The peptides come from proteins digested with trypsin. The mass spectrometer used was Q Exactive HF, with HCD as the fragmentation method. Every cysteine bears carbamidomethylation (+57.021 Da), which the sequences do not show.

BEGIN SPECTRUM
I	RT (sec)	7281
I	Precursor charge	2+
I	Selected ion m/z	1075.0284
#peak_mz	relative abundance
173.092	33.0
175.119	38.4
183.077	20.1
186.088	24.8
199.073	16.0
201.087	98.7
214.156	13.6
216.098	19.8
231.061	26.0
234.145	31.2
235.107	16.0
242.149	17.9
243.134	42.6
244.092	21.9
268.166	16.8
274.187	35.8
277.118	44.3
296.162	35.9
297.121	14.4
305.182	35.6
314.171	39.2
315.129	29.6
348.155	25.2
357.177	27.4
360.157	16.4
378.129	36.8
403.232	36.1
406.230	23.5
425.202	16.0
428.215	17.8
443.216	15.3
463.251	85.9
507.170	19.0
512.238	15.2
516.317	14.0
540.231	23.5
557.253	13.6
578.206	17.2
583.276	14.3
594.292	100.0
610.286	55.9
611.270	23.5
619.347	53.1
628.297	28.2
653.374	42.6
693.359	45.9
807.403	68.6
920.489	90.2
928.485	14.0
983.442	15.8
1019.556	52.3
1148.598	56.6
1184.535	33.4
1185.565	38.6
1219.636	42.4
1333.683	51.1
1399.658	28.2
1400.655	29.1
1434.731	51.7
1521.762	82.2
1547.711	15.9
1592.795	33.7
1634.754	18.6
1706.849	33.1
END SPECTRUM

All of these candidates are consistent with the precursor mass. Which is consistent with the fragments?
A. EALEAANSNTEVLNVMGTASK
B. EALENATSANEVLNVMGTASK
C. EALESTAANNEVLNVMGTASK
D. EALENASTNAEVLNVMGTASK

D. The b and y ion matches total 14 for A, 19 for B, 14 for C and 21 for D.

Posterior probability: 99%
Fragment matches: 173.092 is a(2)+, 183.077 is b(2)-H2O+, 186.088 is internal NA, 201.087 is b(2)+, 216.098 is internal TN, 234.145 is y(2)+, 243.134 is internal LE, 244.092 is internal EN, 296.162 is b(3)-H2O+, 297.121 is internal ENA-H2O, 305.182 is y(3)+, 314.171 is b(3)+, 315.129 is internal ENA, 357.177 is internal LEN, 406.230 is y(4)+, 425.202 is b(4)-H2O+, 428.215 is internal ALEN, 443.216 is b(4)+, 463.251 is y(5)+, 540.231 is b(5)-NH3+, 557.253 is b(5)+, 594.292 is y(6)+, 610.286 is b(6)-H2O+, 611.270 is b(6)-NH3+, 628.297 is b(6)+, 693.359 is y(7)+, 807.403 is y(8)+, 920.489 is y(9)+, 983.442 is b(10)-H2O+, 1019.556 is y(10)+, 1148.598 is y(11)+, 1219.636 is y(12)+, 1333.683 is y(13)+, 1434.731 is y(14)+, 1521.762 is y(15)+, 1592.795 is y(16)+, 1706.849 is y(17)+